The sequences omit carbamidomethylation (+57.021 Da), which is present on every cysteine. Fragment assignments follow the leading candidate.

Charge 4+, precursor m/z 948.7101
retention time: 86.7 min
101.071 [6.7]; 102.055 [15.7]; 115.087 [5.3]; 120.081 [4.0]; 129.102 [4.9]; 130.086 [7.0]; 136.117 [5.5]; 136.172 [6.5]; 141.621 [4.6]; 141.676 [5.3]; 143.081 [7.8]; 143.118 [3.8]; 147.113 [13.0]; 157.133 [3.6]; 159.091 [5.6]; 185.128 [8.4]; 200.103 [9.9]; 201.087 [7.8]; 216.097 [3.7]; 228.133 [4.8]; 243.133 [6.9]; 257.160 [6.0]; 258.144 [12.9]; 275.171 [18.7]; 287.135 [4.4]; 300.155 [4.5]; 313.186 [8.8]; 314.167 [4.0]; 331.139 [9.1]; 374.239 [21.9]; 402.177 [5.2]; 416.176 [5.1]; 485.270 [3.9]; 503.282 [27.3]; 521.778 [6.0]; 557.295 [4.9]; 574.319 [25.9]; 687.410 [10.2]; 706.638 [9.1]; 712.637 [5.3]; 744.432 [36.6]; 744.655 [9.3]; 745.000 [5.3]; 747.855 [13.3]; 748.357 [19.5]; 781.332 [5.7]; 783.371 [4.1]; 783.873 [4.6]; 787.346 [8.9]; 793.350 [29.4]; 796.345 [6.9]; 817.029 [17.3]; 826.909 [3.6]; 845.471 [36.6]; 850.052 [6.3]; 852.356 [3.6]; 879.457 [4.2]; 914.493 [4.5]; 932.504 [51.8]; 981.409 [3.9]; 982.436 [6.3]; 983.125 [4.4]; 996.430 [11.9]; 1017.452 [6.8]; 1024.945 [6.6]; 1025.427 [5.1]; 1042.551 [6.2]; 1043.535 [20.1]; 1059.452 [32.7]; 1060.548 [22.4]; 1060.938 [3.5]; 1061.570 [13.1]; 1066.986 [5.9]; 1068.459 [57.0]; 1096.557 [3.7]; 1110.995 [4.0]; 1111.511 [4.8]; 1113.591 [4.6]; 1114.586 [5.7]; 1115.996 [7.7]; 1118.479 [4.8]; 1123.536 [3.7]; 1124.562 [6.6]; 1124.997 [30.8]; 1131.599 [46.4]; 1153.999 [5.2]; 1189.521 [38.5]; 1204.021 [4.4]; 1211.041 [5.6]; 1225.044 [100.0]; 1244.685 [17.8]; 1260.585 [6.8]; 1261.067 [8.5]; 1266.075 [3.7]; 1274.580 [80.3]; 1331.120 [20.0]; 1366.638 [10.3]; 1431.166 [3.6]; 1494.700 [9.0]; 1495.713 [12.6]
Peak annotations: b24^2 at 1225.044, b25^2 at 1274.580, y9 at 932.504, y11 at 1131.599, b23^2 at 1189.521, y7 at 744.432, y8 at 845.471, b21-H2O^2 at 1059.452, b22^2 at 1124.997, b23^3 at 793.350, y4 at 503.282, y5 at 574.319, y3 at 374.239, y10-NH3 at 1043.535, b26^2 at 1331.120, y2 at 275.171, y12 at 1244.685, b24^3 at 817.029, Imm-E at 102.055, y1 at 147.113, y2-NH3 at 258.144, b19^2 at 996.430, b27^2 at 1366.638, y6 at 687.410, internal-AQ at 200.103, b15-H2O^2 at 787.346, internal-IAQ at 313.186, internal-IA at 185.128, b2 at 143.081, internal-AE at 201.087, b22-H2O^2 at 1115.996, y1-NH3 at 130.086, internal-IE at 243.133, b15^2 at 796.345, Imm-Q at 101.071, b20^2 at 1024.945, b25^3 at 850.052, y10-H2O at 1042.551, y2-H2O at 257.160, y10-H2O^2 at 521.778, y11-NH3 at 1114.586, b8 at 781.332, a2 at 115.087, b21^3 at 712.637, b5 at 416.176, y5-NH3 at 557.295, y1-H2O at 129.102, internal-VQ at 228.133, y11-H2O at 1113.591, internal-EAV at 300.155, y9-H2O at 914.493, b4 at 287.135, b29^3 at 983.125, Imm-F at 120.081, y4-H2O at 485.270, b10 at 981.409, internal-QS at 216.097, b25-NH3^2 at 1266.075, b9 at 852.356, internal-IA-CO at 157.133
Putative peptide: AASGEPMHAESGYFRPTSDGSIEAVIAQSTGLAEVQK
Chance of being right: 0.99
Runners-up: none found
Mods: none
Calculated monoisotopic mass: 3790.8108 Da
Error: +0.1 ppm
From protein: THAP4-like heme-binding domain-containing protein (AXG93_3507s1290, A0A176VF91)
Protein positions: 104-140
Species: Marchantia polymorpha

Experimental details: Sample species: Marchantia polymorpha. The sample: run type: fraction series; material: thallus with rhizoids; pooled conditions: Tak-1, Tak-2, Mpfer-1, Mpmri-1; extract: strong cation exchange fractionation; fraction: SCX fraction 8. Protein cleavage by trypsin. Setup: Q Exactive Plus, HCD.